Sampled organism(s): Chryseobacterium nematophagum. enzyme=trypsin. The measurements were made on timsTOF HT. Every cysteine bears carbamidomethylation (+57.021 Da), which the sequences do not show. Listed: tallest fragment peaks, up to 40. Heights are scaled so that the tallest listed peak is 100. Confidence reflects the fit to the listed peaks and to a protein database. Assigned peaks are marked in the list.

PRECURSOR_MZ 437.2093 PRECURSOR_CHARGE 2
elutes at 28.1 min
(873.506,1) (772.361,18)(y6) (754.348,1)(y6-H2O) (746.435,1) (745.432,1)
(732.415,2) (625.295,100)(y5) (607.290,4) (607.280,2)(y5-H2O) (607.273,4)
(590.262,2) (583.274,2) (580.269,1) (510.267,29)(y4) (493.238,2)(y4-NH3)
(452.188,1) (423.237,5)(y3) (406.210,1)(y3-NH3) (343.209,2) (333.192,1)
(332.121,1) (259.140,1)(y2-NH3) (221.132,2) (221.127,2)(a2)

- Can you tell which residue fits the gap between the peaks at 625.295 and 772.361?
  The residue mass of phenylalanine (F) is 147.068, which matches the gap of 147.066.

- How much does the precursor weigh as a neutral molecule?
  With 1.00728 as the proton mass, (m/z − 1.00728) × 2 = 872.404 Da.

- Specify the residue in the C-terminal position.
  Residue: arginine (R).

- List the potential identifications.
  TFDSFTR 99%

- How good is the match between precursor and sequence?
  The expected m/z is 437.2087, making the error +1.4 ppm.

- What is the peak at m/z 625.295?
  What appears at m/z 625.295 is y5, namely the last 5 residues (DSFTR), charge 1+.

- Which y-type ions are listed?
  y3, y4, y5 and y6.